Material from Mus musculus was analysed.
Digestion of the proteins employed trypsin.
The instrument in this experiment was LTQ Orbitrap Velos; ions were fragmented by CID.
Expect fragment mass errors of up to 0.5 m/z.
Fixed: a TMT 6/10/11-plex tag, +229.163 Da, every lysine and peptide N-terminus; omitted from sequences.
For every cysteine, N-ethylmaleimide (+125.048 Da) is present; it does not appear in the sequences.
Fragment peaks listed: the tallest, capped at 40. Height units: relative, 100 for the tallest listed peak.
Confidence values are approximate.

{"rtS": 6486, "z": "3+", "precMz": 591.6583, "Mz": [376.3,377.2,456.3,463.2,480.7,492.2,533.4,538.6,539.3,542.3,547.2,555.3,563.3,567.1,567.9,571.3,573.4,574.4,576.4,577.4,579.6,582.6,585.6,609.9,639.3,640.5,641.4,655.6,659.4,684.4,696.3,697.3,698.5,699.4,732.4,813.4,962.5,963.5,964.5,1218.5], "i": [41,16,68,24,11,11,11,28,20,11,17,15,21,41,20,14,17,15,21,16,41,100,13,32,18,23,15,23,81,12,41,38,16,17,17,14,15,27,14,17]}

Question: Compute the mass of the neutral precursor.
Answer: With 1.00728 as the proton mass, (m/z − 1.00728) × 3 = 1771.953 Da.

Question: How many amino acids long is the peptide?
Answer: A total of 12 residues.

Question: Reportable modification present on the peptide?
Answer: The answer is no.

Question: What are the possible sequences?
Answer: LIEFCEEVPALR
Match confidence: confident, 99%

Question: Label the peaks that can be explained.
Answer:
y4 or b2	456.3
y5	555.3
b7²⁺	609.9
y10²⁺ or b8²⁺	659.4
y6	684.4
b4	732.4
y7	813.4
b7	1218.5

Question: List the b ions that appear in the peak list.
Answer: b4 and b7.

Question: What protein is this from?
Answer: Interferon-activable protein 211 (Ifi211, P0DOV1), residues 65 to 76.